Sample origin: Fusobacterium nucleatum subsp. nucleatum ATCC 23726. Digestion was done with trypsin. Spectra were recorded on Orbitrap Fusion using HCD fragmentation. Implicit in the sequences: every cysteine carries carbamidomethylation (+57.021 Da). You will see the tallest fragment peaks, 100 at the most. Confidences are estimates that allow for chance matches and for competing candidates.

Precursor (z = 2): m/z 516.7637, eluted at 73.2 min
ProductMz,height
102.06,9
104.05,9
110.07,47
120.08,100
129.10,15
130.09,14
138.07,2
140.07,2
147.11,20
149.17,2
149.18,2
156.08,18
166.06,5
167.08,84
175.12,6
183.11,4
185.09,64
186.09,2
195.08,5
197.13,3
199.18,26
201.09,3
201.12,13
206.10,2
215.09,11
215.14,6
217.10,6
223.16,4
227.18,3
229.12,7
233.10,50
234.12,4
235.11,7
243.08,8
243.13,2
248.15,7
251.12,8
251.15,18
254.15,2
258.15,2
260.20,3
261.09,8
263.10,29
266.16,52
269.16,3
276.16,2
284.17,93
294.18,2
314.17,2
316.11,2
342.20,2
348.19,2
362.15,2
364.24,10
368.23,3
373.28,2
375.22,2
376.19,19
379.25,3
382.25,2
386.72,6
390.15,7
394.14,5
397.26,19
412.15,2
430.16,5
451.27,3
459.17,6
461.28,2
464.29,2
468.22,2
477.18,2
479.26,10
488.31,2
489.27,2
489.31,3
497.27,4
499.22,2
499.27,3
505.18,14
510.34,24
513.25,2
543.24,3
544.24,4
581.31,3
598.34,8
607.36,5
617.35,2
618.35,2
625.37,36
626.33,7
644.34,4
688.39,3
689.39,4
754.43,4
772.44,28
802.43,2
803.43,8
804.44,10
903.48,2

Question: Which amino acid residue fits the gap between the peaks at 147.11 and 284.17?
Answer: The interval measures 137.06 and matches histidine (H), residue mass 137.06.

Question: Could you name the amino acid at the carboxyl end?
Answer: The residue is lysine (K).

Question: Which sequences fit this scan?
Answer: EMFDLIHK
Confidence: 99%

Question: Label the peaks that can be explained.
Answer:
* 120.08 = imm(F)
* 284.17 = y2
* 266.16 = y2-H2O
* 233.10 = a2
* 110.07 = imm(H)
* 625.37 = y5
* 263.10 = internal FD
* 772.44 = y6
* 199.18 = internal LI-CO
* 510.34 = y4
* 147.11 = y1
* 376.19 = internal FDL
* 397.26 = y3
* 251.15 = internal IH
* 129.10 = y1-H2O
* 130.09 = y1-NH3
* 505.18 = b4-H2O
* 201.12 = internal DL-CO
* 479.26 = internal DLIH
* 364.24 = internal LIH
* 102.06 = a1
* 104.05 = imm(M)
* 261.09 = b2
* 243.08 = b2-H2O
* 229.12 = internal DL
* 390.15 = b3-H2O
* 235.11 = internal FD-CO
* 386.72 = y6++
* 607.36 = y5-H2O
* 394.14 = internal MFD
* 754.43 = y6-H2O
* 223.16 = internal IH-CO
* 227.18 = internal LI
* 379.25 = y3-H2O
* 489.27 = internal FDLI
* 342.20 = internal DLI
* 903.48 = y7

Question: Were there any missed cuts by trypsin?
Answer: Count: 0.

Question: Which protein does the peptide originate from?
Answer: Fructose-bisphosphate aldolase class 1 (fda, Q8RGH3), residues 44 to 51.